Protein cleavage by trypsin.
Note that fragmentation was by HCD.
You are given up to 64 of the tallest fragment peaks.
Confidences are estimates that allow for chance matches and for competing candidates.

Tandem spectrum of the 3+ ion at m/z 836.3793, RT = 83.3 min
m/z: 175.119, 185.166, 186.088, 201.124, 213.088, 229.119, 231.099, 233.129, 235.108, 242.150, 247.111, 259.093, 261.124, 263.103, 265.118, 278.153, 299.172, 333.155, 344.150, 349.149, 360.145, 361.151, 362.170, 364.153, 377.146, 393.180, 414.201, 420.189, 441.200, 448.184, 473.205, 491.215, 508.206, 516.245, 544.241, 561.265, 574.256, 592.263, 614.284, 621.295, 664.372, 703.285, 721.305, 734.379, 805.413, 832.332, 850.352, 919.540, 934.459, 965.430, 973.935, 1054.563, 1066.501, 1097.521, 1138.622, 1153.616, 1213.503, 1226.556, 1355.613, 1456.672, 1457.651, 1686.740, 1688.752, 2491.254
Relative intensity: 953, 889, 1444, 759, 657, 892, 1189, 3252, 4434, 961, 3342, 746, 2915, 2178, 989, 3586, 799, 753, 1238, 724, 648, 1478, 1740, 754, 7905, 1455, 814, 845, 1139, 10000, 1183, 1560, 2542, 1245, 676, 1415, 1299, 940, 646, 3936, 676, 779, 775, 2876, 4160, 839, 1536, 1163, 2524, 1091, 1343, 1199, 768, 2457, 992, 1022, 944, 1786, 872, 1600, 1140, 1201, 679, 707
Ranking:
1) DFNAIPYTETEEYEALLDDMK: 0.99
Mods: none | Theoretical neutral mass: 2506.1098 Da | Explained intensity: 71% | Bond coverage: 16 of 20 | Observed mass: 2506.116 Da
Fragment annotation: 278.153 -> y2+; 393.180 -> y3+; 508.206 -> y4+; 621.295 -> y5+; 734.379 -> y6+; 805.413 -> y7+; 934.459 -> y8+; 1097.521 -> y9+; 1226.556 -> y10+; 1355.613 -> y11+; 1456.672 -> y12+; 1686.740 -> y14+; 973.935 -> y16++; 263.103 -> b2+; 377.146 -> b3+; 448.184 -> b4+; 561.265 -> b5+; 261.124 -> y2-NH3+; 965.430 -> y16-NH3++; 544.241 -> b5-NH3+; 235.108 -> a2+; 349.149 -> a3+; 420.189 -> a4+; 186.088 -> internal NA; 201.124 -> internal LD-CO; 213.088 -> internal TE-H2O; 229.119 -> internal LD; 231.099 -> internal TE; 259.093 -> internal EE; 265.118 -> internal YT; 299.172 -> internal NAI; 333.155 -> internal FNA; 362.170 -> internal PYT; 364.153 -> internal YEA; 491.215 -> internal PYTE; 592.263 -> internal PYTET; 721.305 -> internal PYTETE